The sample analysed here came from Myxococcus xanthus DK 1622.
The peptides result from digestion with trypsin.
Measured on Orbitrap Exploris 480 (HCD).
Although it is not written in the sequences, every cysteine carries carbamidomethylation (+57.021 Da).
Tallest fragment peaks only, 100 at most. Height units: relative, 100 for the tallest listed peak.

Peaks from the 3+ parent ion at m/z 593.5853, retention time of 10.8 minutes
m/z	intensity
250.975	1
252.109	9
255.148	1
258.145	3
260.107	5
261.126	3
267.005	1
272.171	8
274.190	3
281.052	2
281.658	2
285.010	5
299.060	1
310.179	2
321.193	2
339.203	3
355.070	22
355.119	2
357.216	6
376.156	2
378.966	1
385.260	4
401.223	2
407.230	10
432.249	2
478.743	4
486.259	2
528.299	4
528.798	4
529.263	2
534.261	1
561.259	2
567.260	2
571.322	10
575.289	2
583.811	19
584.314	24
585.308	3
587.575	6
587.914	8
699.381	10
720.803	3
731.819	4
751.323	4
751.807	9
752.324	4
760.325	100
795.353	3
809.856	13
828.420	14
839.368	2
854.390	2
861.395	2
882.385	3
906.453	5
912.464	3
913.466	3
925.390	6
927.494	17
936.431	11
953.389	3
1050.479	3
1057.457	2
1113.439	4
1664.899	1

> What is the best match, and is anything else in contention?
CVGTRYCSNNCPYK (very high, 99%)

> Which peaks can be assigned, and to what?
260.107 -> b2, 310.179 -> y2, 407.230 -> y3, 567.260 -> y4, 587.575 -> precursor-H2O+++, 587.914 -> precursor-NH3+++, 731.819 -> y11++, 751.323 -> y12-H2O++, 751.807 -> y12-NH3++, 760.325 -> y12++, 795.353 -> y6, 809.856 -> y13++, 882.385 -> y7
Another precursor seems to contribute: EKVEQGEIPR, 2+, precursor 592.82. Ions: 258.145 -> b2, 272.171 -> y2, 357.216 -> b3, 385.260 -> y3, 486.259 -> b4, 571.322 -> y5, 699.381 -> y6, 828.420 -> y7, 913.466 -> b8, 927.494 -> y8